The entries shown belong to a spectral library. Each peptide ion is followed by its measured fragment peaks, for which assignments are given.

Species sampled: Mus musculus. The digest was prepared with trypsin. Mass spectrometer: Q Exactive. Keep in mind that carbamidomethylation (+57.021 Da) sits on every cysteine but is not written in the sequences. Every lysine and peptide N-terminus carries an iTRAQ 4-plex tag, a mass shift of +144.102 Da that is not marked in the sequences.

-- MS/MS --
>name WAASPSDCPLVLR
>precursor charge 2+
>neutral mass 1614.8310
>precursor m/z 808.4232
Peak m/z  Int.  assignment
101.071  71
110.071  250
120.081  233
130.065  80
133.043  84  imm C(cam)
136.076  152
138.055  81
145.109  665  tag ion
158.093  90  y1-NH3
159.092  107  imm W
163.119  127
175.119  620  y1
183.149  70  internal-PL-CO
211.144  79  internal-PL
216.146  100
230.199  53
232.142  66
235.119  57
242.150  73
245.153  64
258.194  113
262.180  67
271.177  72  y2-NH3
272.134  54
288.203  81  y2
291.215  266
300.120  79  internal-PSD
303.195  54  a1
310.212  122  internal-PLV
331.189  341  b1
347.187  101
371.174  155  internal-CPL
402.225  118  b2
404.208  283
406.204  82
420.203  97
432.155  89
445.266  70  a3
447.268  55
460.150  114  internal-PSDC
470.241  86  internal-CPLV
473.261  256  b3
489.297  85
517.294  160
530.280  53
542.284  152  b4-H2O
560.297  105  b4
580.380  71  y5-NH3
597.411  128  y5
642.288  80
670.287  129  internal-PSDCPL
740.414  106  y6-NH3
757.439  999  y6
769.353  58
854.387  114
872.468  64  y7
1019.437  84  b8
1056.551  491  y9
1097.469  114
1143.583  221  y10
1214.612  176  y11
1244.534  90
1285.658  409  y12
1471.734  401
Probability correct: 99%

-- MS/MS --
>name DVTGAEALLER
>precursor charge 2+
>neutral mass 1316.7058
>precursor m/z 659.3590
Peak m/z  Int.  assignment
102.055  103  imm E
110.071  570
120.081  242
136.076  190
145.108  656  tag ion
156.077  126
158.092  180  y1-NH3
159.092  327
163.118  110
175.119  999  y1
188.151  148
216.147  101
228.182  85
230.198  106
244.178  76
246.156  245
258.193  176
260.136  416  b1
274.152  93
280.178  257
290.147  76
291.215  774
359.205  290  b2
363.215  191
386.253  91
389.179  141
392.263  164
404.299  270
431.183  113
434.289  109
449.194  103
457.289  95
458.274  105
462.230  75
462.284  288
491.332  83
492.259  76
505.347  224
507.807  103
561.318  223
574.297  108
586.333  154
598.334  79
599.343  114
601.367  137  y5
609.299  114
620.375  115
687.380  79
697.400  81
717.354  120  b6
758.503  105
788.392  123  b7
795.363  176
858.469  223  y8
902.514  108
914.470  75
929.579  264
933.538  87
959.516  271  y9
1044.606  128
1058.584  192  y10
1059.573  128
1173.616  532
1174.702  306
Probability correct: 99%

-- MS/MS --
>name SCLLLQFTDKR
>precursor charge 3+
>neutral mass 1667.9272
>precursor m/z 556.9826
Peak m/z  Int.  assignment
101.071  66  imm Q
120.081  151  imm F
136.076  38
145.108  130  tag ion
175.119  230  y1
199.181  49  internal-LL-CO
204.146  52  a1
223.160  40
224.162  999  y2 2+
227.175  45  internal-LL
232.141  74  b1
239.135  46
242.150  42  internal-LQ
246.127  106  internal-CL-CO
248.070  238
258.193  59
270.145  152
274.122  80  internal-CL
291.215  121
303.214  117
331.209  104
361.154  247
364.177  52  a2
387.206  69  internal-CLL
387.284  64
392.172  293  b2
405.733  64  y5 2+
414.247  98
430.289  67  y2-NH3
446.238  44
447.316  673  y2
461.250  58  y6-NH3 2+
469.762  68  y6 2+
474.237  88
477.262  170  a3
505.257  723  b3
526.305  110  y7 2+
545.315  41  y3-NH3
550.979  52  prec-H2O 3+
551.309  67  prec-NH3 3+
562.343  56  y3
582.847  85  y8 2+
590.346  107  a4
618.341  692  b4
639.390  53  y9 2+
646.365  50  y4-NH3
663.391  170  y4
719.405  74  y10 2+
731.425  190  b5
750.428  48
755.442  129
762.921  287
793.435  58  y5-NH3
810.460  323  y5
859.483  80  b6
904.466  39
907.500  41
920.507  73  y6-H2O
921.493  162  y6-NH3
938.518  241  y6
1051.603  260  y7
1164.687  110  y8
1277.772  39  y9
1380.730  60
Probability correct: 99%

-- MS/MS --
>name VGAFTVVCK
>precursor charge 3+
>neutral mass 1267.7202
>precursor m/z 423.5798
Peak m/z  Int.  assignment
120.081  160  imm F
133.043  37  imm C(cam)
145.108  270  tag ion
158.093  62
171.149  32
173.129  53  internal-TV-CO
175.087  54
175.119  250
201.124  32  internal-TV
216.182  51  a1
221.092  43
226.127  36  y2 2+
227.175  25
228.182  40
230.198  50
244.177  93  b1
246.193  24
258.193  78
271.176  60
284.161  40
287.677  29
288.203  36
291.215  486  y1
301.199  84  b2
301.675  43
337.211  34
344.241  195  a3
358.208  48
370.234  31
371.277  29
372.236  704  b3
375.235  33
397.244  31
402.247  26
433.236  37  y2-H2O
434.219  82  y2-NH3
449.242  44
451.246  999  y2
454.315  39
459.257  37
459.306  26
476.283  139
491.310  199  a4
513.279  35  y8 2+
514.275  38
519.305  396  b4
523.337  46
541.347  69
550.315  374  y3
559.358  47
576.325  112
589.367  381
592.358  43  a5
600.340  35
601.343  36
602.343  680  b5-H2O
620.353  163  b5
626.364  35
649.384  35  y4
658.424  29
684.442  31
701.412  58  b6-H2O
702.452  701
719.422  25  b6
Probability correct: 99%

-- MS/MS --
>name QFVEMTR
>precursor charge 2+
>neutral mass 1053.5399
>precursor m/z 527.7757
Peak m/z  Int.  assignment
104.053  35  imm M
110.071  33
112.087  41  imm R-NH3
120.081  29  imm F
144.077  27
145.108  261  tag ion
158.093  132  y1-NH3
162.136  57
175.119  474  y1
219.149  47  internal-FV-CO
226.119  72
229.118  62  internal-VE
233.096  55  internal-MT
241.130  28
245.173  122  a1
247.144  51  internal-FV
248.139  43
258.123  32
259.140  175  y2-NH3
273.168  276  b1
276.134  80
276.167  55  y2
291.215  95
308.172  22
325.187  121
344.128  26
353.182  27
357.193  28
358.176  68  internal-FVE-H2O
362.252  57
372.171  25
375.201  52
376.186  79  internal-FVE
390.180  91  y3-NH3
407.207  246  y3
420.237  147  b2
428.300  24
486.234  46
487.217  50
491.310  43  a3
504.246  52
518.240  21  y4-H2O
519.224  35  y4-NH3
519.264  182  prec-NH3 2+
519.306  132  b3
536.250  139  y4
548.261  23
590.273  61
620.354  26  a4
631.322  53  b4-NH3
635.320  208  y5
648.348  253  b4
662.305  31
764.375  22  y6-H2O
765.363  28  y6-NH3
779.389  40  b5
782.387  627  y6
805.364  26
866.420  26
875.410  35
892.436  207
893.422  285
909.514  26
910.445  999
Probability correct: 99%

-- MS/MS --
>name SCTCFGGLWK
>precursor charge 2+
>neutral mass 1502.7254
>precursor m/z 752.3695
Peak m/z  Int.  assignment
110.071  138
120.081  118  imm F
133.043  54  imm C(cam)
136.076  161
145.108  387  tag ion
159.092  238  imm W
163.119  38
175.119  142
204.146  118  a1
228.182  99
230.197  35
232.141  200  b1
246.156  53
246.192  50
258.193  56
262.118  46  internal-FGG
280.111  40
288.203  88
291.215  999  y1
301.199  36
347.207  39
350.170  37
364.177  127  a2
374.161  54  b2-H2O
384.199  47
392.171  178  b2
402.210  40
404.299  117
422.150  36  internal-CFGG
434.252  57
449.194  55
460.268  90  y2-NH3
465.223  74  a3
475.209  126  b3-H2O
477.294  699  y2
493.220  116  b3
507.312  38
518.214  41
520.310  49
526.319  39
527.331  50
544.231  64
550.298  38
555.338  64
562.242  131
567.364  94
590.378  103  y3
625.256  122  a4
647.400  155  y4
653.250  139  b4
704.421  298  y5
709.309  58
772.324  66  a5
800.320  63  b5
851.494  156  y6
857.339  101  b6
914.363  228  b7
999.451  60  a8
1011.518  139  y7
1027.443  87  b8
1112.568  74  y8
1148.527  42
1272.600  47  y9
1359.620  161
Probability correct: 99%